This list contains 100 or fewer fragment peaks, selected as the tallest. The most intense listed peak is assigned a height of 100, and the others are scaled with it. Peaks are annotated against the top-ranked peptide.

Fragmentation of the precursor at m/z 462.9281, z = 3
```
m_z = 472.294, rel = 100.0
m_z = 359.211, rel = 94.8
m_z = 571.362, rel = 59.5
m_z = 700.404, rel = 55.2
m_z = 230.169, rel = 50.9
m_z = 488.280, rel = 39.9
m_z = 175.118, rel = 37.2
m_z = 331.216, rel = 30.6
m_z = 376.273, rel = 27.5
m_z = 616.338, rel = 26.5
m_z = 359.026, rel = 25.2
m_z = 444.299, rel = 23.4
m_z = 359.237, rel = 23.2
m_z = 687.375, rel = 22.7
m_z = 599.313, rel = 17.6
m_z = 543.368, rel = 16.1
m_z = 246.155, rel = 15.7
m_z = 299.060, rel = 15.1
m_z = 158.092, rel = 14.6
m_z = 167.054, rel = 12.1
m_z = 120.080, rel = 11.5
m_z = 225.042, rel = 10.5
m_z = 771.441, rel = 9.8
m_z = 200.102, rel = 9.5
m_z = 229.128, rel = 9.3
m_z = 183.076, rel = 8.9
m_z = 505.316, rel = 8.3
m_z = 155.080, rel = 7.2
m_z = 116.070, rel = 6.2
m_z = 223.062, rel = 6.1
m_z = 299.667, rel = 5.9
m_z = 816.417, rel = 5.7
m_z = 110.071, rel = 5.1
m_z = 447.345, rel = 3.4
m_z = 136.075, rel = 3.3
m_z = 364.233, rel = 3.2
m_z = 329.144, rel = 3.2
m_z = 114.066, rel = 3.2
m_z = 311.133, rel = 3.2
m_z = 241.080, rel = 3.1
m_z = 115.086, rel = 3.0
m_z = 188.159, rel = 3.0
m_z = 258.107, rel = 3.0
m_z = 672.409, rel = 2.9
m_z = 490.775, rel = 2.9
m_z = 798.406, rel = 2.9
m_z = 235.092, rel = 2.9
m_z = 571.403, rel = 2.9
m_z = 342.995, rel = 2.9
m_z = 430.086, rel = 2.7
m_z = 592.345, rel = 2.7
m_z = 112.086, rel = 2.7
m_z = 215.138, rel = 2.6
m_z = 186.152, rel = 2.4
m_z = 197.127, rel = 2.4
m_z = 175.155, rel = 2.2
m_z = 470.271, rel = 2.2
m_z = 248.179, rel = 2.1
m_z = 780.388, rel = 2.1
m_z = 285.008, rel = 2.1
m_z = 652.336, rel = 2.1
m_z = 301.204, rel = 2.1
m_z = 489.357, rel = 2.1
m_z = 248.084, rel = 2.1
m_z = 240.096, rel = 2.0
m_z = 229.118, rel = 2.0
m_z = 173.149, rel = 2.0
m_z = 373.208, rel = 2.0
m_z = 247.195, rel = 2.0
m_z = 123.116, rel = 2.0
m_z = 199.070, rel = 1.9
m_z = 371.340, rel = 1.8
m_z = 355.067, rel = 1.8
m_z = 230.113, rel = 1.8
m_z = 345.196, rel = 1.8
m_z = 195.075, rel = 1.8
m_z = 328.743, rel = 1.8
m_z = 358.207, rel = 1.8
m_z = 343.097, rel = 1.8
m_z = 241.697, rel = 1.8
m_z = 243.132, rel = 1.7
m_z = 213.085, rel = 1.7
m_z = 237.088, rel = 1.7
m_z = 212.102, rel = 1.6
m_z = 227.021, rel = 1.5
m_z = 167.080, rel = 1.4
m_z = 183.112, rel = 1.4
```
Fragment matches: 112.086: immonium R-NH3, 158.092: y1-NH3, 175.118: y1, 200.102: AQ internal, 215.138: EL-CO internal, 229.118: VE internal, 229.128: y2-NH3, 230.113: QE-CO internal, 230.169: cleaved tag, 240.096: QE-H2O internal, 243.132: EL internal, 246.155: y2, 258.107: QE internal, 299.667: y5-H2O²⁺, 311.133: EAQ-H2O internal, 329.144: EAQ internal, 331.216: a1, 359.211: b1, 359.237: y3, 444.299: a2, 470.271: y4-H2O, 472.294: b2, 488.280: y4, 543.368: a3, 571.362: b3, 599.313: y5-NH3, 616.338: y5, 672.409: a4, 687.375: y6, 700.404: b4, 771.441: b5, 798.406: y7-H2O, 816.417: y7
Possible peptides:
- [+229.1629]-ELVEAQELAR (prob. 99%)
PTMs: a TMT 6/10/11-plex tag on the N-terminus | Elemental formula: C57[13C]4H104N15[15N]O20 | Error: -6.7 ppm | Intensity explained: 75% | Precursor neutral mass: 1385.762 Da | Residues the ladder does not order: none

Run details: Species in the dataset: Mus musculus and Rattus norvegicus. Proteins digested with trypsin, TMT 10-plex labelled, pooled, high-pH RP fractionated; biotinylated (formerly S-nitrosated) peptides enriched by avidin affinity; nano-LC C18 on Orbitrap, data-dependent CID MS/MS. The protease here was trypsin. Instrument | Q Exactive HF.